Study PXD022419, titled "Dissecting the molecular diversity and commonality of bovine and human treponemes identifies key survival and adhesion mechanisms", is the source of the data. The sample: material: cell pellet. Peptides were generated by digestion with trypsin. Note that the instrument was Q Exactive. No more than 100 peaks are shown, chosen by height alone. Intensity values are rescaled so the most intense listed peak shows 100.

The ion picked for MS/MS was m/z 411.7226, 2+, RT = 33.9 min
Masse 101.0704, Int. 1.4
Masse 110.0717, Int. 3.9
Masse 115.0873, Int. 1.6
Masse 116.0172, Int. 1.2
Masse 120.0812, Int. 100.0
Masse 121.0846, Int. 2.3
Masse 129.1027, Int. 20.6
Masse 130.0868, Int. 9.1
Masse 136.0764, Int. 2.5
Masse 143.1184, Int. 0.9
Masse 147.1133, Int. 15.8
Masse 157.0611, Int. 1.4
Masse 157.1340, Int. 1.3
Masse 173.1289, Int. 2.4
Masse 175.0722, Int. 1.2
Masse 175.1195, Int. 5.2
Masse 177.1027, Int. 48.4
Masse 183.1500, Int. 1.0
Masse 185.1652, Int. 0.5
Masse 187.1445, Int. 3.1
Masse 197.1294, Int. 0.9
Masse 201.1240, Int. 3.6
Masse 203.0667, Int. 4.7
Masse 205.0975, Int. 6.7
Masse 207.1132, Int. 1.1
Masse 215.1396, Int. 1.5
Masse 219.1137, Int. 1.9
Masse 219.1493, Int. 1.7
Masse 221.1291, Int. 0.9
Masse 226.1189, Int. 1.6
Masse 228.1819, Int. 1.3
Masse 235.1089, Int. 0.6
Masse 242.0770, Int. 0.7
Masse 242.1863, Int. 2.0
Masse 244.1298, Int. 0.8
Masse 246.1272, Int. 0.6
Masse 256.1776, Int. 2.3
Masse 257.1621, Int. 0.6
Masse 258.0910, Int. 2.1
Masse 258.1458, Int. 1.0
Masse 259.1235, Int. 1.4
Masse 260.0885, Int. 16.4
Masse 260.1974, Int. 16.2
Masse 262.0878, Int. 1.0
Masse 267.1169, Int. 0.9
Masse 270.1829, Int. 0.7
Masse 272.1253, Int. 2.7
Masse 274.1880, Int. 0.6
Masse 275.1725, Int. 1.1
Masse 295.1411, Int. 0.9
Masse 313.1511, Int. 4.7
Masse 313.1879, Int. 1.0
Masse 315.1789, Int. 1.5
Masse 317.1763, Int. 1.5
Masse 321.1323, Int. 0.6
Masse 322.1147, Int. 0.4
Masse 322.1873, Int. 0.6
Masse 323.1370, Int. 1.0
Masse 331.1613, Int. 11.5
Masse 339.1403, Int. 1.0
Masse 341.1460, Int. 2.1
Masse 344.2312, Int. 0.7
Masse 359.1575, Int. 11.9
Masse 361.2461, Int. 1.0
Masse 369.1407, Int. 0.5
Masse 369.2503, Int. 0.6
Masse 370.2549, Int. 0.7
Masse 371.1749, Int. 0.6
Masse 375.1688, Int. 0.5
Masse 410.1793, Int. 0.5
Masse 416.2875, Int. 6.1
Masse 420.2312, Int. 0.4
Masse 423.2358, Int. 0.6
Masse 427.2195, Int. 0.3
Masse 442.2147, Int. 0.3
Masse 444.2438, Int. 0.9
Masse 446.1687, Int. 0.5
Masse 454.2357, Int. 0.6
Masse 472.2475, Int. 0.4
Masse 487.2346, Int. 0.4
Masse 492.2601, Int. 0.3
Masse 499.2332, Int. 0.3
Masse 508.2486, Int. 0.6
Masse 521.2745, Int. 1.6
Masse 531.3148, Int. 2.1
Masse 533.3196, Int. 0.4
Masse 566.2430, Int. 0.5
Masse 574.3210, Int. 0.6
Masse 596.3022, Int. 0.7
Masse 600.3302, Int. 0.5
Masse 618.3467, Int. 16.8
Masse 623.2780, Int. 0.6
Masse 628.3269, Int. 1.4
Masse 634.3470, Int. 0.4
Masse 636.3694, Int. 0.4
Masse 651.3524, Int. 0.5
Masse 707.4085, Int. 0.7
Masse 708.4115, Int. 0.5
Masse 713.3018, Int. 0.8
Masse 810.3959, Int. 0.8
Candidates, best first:
#1 GFSDGVIK: 0.99
PTMs: none
Mass error: +2.8 ppm
Bond coverage: 5 of 7
Observed mass: 821.431 Da
Fragment annotation: imm(F) = 120.0812 | imm(F) M+1 = 121.0846 | y1-H2O = 129.1027 | y1-NH3 = 130.0868 | y1 = 147.1133 | internal-SD-CO = 175.0722 | a2 = 177.1027 | internal-SD = 203.0667 | b2 = 205.0975 | internal-FS-CO = 207.1132 | internal-FS = 235.1089 | internal-SDG-H2O = 242.0770 | y2-H2O = 242.1863 | internal-SDG = 260.0885 | y2 = 260.1974 | internal-GVI = 270.1829 | internal-DGV = 272.1253 | internal-SDGV = 359.1575 | y4 = 416.2875 | b5-H2O = 446.1687 | y5 = 531.3148 | y6-H2O = 600.3302 | y6 = 618.3467